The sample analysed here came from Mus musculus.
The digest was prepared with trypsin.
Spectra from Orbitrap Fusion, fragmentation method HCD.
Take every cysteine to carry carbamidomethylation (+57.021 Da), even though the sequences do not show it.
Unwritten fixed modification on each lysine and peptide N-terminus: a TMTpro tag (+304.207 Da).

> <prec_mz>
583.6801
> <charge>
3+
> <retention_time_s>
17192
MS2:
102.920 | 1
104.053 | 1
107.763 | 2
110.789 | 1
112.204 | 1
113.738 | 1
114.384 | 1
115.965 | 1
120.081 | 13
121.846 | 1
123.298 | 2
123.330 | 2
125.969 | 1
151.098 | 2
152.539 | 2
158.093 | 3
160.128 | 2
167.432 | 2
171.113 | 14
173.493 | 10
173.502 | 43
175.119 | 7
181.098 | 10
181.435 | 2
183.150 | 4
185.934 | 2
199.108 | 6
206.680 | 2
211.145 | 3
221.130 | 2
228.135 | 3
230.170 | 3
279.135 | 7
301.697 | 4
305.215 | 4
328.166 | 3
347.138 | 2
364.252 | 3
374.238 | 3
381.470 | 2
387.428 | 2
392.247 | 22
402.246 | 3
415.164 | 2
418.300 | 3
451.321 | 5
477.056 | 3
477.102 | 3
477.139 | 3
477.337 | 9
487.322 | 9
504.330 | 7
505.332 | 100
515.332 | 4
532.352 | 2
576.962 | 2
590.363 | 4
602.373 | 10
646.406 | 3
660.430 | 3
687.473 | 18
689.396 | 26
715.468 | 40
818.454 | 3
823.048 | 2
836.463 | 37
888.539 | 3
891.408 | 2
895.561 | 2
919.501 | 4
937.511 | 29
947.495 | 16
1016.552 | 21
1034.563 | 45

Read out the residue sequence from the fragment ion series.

The precursor ion at m/z 583.6801 carries charge 3+, so its neutral mass is 1748.018 Da.

y fragments, read from the C-terminus, starting with one water and one proton (19.018):
y1 175.119: +156.101 = R
y3 402.246: +227.127 = a gap that fits A + R, or L/I + N, or Q + V (order open)
y4 515.332: +113.086 = L/I
y6 689.396: +174.064 = possibly S + S
y7 836.463: +147.067 = F
y8 937.511: +101.048 = T
y9 1034.563: +97.052 = P
How far from the last y ion to MH+? 714.46 = an open gap

Reading the b ions from the N-terminus, with a proton (1.007) as the start:
b1 392.247: +391.240 = S with the terminal +304.21
b2 505.332: +113.085 = L/I
b4 715.468: +210.136 = a gap that fits L/I + P (order open)

Putting the steps together: SL[210.136 Da]PTF[174.064 Da]L[227.127 Da]R. This is not a full sequence. L stands for leucine or isoleucine, which have the same mass.

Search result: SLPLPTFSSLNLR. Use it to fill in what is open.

210.136 Da is PL, whose residues add up to 210.137.
174.064 Da is SS, whose residues add up to 174.064.
227.127 Da is NL, whose residues add up to 227.127.
Its calculated mass is 1748.016 Da, and the precursor gives 1748.018.

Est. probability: 99%
Marked peaks: imm F 120.081, y1-17 158.093, int. PT-28 171.113, y1 175.119, int. PT-18 181.098, int. LP-28 183.150, int. PT 199.108, int. LP 211.145, int. LN 228.135, intact tag 305.215, a1 364.252, b1 392.247, y3 402.246, a2 477.337, b2-18 487.322, b2 505.332, y4 515.332, a4 687.473, y6 689.396, b4 715.468, y7-18 818.454, y7 836.463, b6-18 895.561, y8-18 919.501, y8 937.511, y9-18 1016.552, y9 1034.563